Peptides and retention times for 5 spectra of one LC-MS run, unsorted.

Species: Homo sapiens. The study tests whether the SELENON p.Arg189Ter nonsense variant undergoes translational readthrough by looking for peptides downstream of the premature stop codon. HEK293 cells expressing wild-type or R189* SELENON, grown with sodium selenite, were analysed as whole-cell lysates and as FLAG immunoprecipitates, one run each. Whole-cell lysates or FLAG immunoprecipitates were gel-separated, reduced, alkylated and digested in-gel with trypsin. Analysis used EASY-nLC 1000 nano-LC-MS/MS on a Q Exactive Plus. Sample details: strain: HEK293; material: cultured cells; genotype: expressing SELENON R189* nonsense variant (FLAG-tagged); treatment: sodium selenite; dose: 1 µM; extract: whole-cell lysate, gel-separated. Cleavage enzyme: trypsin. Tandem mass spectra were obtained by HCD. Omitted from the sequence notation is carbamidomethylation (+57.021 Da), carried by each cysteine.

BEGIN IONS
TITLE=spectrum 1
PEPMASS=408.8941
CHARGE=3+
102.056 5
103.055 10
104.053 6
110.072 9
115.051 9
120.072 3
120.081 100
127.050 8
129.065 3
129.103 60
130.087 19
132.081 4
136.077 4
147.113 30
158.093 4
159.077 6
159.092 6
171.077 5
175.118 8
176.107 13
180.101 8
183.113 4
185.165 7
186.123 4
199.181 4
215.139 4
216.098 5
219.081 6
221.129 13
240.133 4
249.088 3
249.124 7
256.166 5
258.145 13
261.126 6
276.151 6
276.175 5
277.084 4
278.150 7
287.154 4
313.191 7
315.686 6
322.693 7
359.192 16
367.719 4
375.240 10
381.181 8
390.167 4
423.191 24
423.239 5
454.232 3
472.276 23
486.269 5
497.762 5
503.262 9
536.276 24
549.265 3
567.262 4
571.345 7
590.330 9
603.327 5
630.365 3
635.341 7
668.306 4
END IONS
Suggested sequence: FKVSQVIM[+15.9949]EK - 99%
Assigned peaks:
Imm-F	120.081
y1-H2O	129.103
y1	147.113
y3	423.191
y4	536.276
y4-CH4SO	472.276
y1-NH3	130.087
y3-CH4SO	359.192
y2-H2O	258.145
b3	375.240
b5	590.330
y5	635.341
y5-CH4SO	571.345
internal-IM[+15.9949]	261.126
Imm-M	104.053
internal-SQ	216.098
Imm-E	102.056
internal-IM[+15.9949]E	390.167
b5-NH3^2+	287.154
internal-M[+15.9949]E	277.084
internal-M[+15.9949]E-CO	249.088
Recorded at 25.6 min

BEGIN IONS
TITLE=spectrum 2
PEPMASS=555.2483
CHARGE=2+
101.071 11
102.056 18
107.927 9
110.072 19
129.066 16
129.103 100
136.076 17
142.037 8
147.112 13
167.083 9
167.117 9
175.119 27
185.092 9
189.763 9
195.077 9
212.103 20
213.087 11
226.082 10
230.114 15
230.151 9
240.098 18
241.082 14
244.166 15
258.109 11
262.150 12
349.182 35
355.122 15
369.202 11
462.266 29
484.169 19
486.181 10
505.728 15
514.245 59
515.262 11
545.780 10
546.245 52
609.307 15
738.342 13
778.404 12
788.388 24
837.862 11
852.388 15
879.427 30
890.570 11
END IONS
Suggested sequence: QENEM[+15.9949]LSSR - 99%
Assigned peaks:
p-H2O^2+	546.245
y3	349.182
y4	462.266
y1	175.119
y7-CH4SO	788.388
b4-NH3	484.169
Imm-E	102.056
b2-H2O	240.098
y5	609.307
a2	230.114
b3-NH3	355.122
y7	852.388
b2-NH3	241.082
y6	738.342
y2	262.150
a1	101.071
b2	258.109
Recorded at 18.9 min

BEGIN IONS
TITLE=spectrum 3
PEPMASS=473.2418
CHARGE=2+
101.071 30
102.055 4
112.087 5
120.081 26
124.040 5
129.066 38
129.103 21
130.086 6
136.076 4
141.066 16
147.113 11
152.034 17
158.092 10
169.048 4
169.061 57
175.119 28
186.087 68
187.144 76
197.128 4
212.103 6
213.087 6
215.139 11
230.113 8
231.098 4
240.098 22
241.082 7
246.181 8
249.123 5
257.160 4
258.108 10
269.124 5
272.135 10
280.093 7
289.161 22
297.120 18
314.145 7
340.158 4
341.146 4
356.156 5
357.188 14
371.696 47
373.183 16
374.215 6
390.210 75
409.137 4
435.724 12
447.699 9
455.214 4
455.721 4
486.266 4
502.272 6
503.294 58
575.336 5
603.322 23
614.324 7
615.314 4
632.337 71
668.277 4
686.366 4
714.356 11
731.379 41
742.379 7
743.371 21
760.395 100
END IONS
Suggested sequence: GQQEITNR - 99%
Assigned peaks:
y6	760.395
internal-IT-CO	187.144
y3	390.210
y5	632.337
b2	186.087
y4	503.294
b2-NH3	169.061
y6-H2O^2+	371.696
Imm-Q	101.071
y1	175.119
internal-QE-H2O	240.098
y2	289.161
y6-NH3	743.371
b3-NH3	297.120
y3-NH3	373.183
y7-H2O^2+	435.724
internal-IT	215.139
a2	158.092
internal-QE	258.108
y2-NH3	272.135
internal-QE-CO	230.113
b3	314.145
y6-H2O	742.379
y5-H2O	614.324
Imm-R-NH3	112.087
y4-NH3	486.266
Imm-E	102.055
y5-NH3	615.314
internal-IT-H2O	197.128
Recorded at 18.4 min

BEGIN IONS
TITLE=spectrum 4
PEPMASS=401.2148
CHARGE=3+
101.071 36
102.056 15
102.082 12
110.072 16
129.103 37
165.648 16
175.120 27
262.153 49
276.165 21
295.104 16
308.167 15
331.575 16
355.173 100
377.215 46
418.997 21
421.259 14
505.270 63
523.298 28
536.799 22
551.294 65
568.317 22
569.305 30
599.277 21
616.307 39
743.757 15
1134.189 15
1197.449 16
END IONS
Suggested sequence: ESRPVQQTTR - 99%
Assigned peaks:
b3-H2O	355.173
b5-H2O	551.294
y4	505.270
y3	377.215
y5-NH3	616.307
Imm-Q	101.071
b5	569.305
y1	175.120
y9^2+	536.799
y2	276.165
y5-H2O^2+	308.167
a1	102.056
Recorded at 16.4 min

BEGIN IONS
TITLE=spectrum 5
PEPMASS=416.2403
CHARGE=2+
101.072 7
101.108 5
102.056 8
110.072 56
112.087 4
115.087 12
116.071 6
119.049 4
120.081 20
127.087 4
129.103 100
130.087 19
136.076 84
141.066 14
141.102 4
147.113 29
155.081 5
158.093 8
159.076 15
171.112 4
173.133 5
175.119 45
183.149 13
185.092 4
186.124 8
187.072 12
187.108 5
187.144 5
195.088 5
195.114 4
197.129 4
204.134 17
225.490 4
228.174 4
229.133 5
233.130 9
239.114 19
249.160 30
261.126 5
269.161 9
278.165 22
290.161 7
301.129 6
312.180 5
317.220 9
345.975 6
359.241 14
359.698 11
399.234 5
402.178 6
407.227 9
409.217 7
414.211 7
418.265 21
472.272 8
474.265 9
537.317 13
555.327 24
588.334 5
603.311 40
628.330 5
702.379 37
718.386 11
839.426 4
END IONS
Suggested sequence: LYHTLGK - 99%
Assigned peaks:
y1-H2O	129.103
Imm-Y	136.076
Imm-H	110.072
a2	249.160
y1	147.113
y5	555.327
y5^2+	278.165
y4	418.265
y1-NH3	130.087
internal-HT	239.114
y2	204.134
y5-H2O	537.317
y6	718.386
y6^2+	359.698
p-H2O^2+	407.227
y5-H2O^2+	269.161
y3	317.220
y2-H2O	186.124
b3	414.211
internal-HTLG	409.217
internal-YHT	402.178
internal-YH	301.129
Imm-K	101.108
y2-NH3	187.108
internal-LG	171.112
Recorded at 20.5 min